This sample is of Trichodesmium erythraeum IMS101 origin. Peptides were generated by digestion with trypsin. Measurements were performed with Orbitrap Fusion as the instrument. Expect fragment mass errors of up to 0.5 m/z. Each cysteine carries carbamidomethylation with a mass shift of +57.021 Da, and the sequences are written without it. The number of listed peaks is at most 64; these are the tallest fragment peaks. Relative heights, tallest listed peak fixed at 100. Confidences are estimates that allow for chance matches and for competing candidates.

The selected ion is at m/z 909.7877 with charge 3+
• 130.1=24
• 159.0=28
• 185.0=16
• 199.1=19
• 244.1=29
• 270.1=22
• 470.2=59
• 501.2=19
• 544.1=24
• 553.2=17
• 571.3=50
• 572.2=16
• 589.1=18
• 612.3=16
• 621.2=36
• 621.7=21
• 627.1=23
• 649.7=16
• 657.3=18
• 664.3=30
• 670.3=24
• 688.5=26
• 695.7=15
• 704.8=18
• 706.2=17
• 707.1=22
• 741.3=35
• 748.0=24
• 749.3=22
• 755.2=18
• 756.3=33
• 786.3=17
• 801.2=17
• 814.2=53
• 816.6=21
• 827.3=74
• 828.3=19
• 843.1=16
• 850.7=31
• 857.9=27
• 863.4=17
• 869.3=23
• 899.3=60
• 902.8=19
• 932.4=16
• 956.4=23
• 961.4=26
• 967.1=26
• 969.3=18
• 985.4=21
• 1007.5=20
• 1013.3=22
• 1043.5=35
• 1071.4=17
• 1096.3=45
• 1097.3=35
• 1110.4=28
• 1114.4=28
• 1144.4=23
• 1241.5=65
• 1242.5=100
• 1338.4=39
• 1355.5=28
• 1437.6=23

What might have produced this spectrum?
VLHGGYEAWTLAGMPTSSQAVTPEPK
Chance of being right: 99%
Lower-ranked matches: none found

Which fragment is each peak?
244.1 is y2 | 470.2 is y4 | 571.3 is y5 | 670.3 is y6 | 741.3 is y7 | 869.3 is y8 | 956.4 is y9 | 1043.5 is y10 | 1144.4 is y11 | 1241.5 is y12 | 621.2 is y12 2+ | 857.9 is y17 2+ | 627.1 is b6 | 756.3 is b7 | 827.3 is b8 | 1013.3 is b9 | 1114.4 is b10 | 649.7 is b12 2+ | 1355.5 is b13 | 843.1 is b16 2+ | 1242.5 is b24 2+ | 553.2 is y5-H2O | 706.2 is y14-H2O 2+ | 185.0 is a2 | 159.0 is imm W | 572.2 is y5 isotope | 828.3 is b8 isotope

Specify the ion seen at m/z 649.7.
mz=649.7; ion=b12 2+; description=the first 12 residues (VLHGGYEAWTLA), charge 2+